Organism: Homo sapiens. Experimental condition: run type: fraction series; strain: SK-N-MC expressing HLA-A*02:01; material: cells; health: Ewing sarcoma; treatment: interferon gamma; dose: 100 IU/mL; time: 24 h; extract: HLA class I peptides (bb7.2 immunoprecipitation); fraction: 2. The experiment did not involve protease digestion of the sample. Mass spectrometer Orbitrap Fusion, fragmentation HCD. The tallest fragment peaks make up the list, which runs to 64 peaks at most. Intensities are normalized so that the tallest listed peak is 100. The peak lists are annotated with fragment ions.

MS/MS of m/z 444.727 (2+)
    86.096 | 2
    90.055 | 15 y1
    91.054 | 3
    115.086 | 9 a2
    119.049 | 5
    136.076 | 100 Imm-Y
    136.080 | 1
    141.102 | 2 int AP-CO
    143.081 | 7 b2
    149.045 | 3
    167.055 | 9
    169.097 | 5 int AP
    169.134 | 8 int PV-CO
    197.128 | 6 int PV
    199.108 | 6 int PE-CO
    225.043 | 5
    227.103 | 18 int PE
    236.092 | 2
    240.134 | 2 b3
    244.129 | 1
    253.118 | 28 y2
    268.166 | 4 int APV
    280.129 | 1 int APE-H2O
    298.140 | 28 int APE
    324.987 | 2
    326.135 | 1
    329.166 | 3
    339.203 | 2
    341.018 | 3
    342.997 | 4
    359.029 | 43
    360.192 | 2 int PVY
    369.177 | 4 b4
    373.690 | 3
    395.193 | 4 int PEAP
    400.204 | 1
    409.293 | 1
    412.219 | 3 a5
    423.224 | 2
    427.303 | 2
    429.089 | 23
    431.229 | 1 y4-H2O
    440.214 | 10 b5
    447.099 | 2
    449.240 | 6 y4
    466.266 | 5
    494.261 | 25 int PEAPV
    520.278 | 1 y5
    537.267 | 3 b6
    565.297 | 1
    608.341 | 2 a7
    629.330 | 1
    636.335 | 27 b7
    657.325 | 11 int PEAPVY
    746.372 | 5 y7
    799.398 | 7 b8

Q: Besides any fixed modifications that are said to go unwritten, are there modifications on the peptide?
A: No, none.

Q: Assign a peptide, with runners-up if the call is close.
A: {"AAPEAPVYA": 0.99}